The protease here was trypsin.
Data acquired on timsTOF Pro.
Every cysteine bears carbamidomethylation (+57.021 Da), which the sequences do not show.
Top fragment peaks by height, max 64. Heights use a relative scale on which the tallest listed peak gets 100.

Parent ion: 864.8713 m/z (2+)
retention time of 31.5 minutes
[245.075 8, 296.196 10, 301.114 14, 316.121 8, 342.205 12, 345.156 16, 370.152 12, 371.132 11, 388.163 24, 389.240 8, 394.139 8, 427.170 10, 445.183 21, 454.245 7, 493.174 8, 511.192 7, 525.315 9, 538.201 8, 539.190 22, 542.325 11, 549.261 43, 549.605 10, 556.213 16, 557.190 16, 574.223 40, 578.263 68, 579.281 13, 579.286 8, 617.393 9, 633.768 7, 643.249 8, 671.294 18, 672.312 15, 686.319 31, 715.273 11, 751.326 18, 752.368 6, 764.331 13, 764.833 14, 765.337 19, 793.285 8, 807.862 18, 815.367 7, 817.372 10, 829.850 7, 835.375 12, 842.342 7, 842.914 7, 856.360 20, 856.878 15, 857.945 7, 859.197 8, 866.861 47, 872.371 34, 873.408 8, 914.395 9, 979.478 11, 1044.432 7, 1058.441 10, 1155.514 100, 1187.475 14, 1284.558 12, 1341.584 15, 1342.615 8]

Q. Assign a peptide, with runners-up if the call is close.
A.
1. NSWGEPWGEHGWMR, 99%

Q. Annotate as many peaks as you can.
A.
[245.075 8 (none), 296.196 10 (none), 301.114 14 (none), 316.121 8 (none), 342.205 12 (none), 345.156 16 (none), 370.152 12 (b3-18), 371.132 11 (b3-17), 388.163 24 (b3), 389.240 8 (none), 394.139 8 (none), 427.170 10 (b4-18), 445.183 21 (b4), 454.245 7 (none), 493.174 8 (none), 511.192 7 (none), 525.315 9 (none), 538.201 8 (none), 539.190 22 (none), 542.325 11 (none), 549.261 43 (y4), 549.605 10 (none), 556.213 16 (b5-18), 557.190 16 (none), 574.223 40 (b5), 578.263 68 (y9^2), 579.281 13 (none), 579.286 8 (none), 617.393 9 (none), 633.768 7 (none), 643.249 8 (none), 671.294 18 (y11^2), 672.312 15 (none), 686.319 31 (y5), 715.273 11 (none), 751.326 18 (none), 752.368 6 (none), 764.331 13 (y12^2), 764.833 14 (y12^2+i), 765.337 19 (y12^2+2i), 793.285 8 (none), 807.862 18 (none), 815.367 7 (y6), 817.372 10 (none), 829.850 7 (none), 835.375 12 (none), 842.342 7 (none), 842.914 7 (none), 856.360 20 (precursor-17^2), 856.878 15 (none), 857.945 7 (none), 859.197 8 (none), 866.861 47 (none), 872.371 34 (none), 873.408 8 (none), 914.395 9 (none), 979.478 11 (none), 1044.432 7 (none), 1058.441 10 (none), 1155.514 100 (y9), 1187.475 14 (none), 1284.558 12 (y10), 1341.584 15 (y11), 1342.615 8 (none)]

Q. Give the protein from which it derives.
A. Cathepsin Z (CTSZ, A0AC11BJT5), residues 262 to 275 (shared; other genes: 1).

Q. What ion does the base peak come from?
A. For m/z 1155.514, the assignment is y9: the last 9 residues (PWGEHGWMR), charge 1+.

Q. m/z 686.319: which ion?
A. That peak, m/z 686.319, is y5: the last 5 residues (HGWMR), charge 1+.

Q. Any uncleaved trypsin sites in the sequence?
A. No missed cleavages.